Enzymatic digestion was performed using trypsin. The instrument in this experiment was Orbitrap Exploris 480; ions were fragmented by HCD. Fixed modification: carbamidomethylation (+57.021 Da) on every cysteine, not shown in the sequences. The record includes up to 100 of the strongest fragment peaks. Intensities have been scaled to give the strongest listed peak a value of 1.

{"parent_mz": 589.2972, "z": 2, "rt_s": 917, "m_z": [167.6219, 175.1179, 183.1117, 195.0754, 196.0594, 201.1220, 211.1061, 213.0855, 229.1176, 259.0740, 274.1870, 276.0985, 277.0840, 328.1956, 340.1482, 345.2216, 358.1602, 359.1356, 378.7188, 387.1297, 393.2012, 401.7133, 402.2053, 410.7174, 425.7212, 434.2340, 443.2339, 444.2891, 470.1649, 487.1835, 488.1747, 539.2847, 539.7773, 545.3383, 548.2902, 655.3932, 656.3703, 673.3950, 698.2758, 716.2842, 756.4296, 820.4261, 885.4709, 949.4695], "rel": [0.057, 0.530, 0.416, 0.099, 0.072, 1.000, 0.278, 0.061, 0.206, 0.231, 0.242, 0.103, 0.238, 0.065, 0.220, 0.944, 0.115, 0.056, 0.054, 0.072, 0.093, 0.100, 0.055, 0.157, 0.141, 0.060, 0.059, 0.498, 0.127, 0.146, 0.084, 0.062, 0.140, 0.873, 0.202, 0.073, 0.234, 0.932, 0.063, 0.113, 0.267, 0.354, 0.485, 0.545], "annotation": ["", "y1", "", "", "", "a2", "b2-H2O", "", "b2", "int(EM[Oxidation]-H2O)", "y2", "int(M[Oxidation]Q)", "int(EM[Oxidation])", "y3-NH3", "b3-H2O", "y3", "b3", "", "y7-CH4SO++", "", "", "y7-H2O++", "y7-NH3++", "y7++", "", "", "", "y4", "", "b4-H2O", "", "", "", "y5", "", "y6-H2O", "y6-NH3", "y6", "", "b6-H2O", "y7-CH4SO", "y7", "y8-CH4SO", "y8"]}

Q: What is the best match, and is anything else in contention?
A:
1) EVEM[Oxidation]QTVAVR - 99%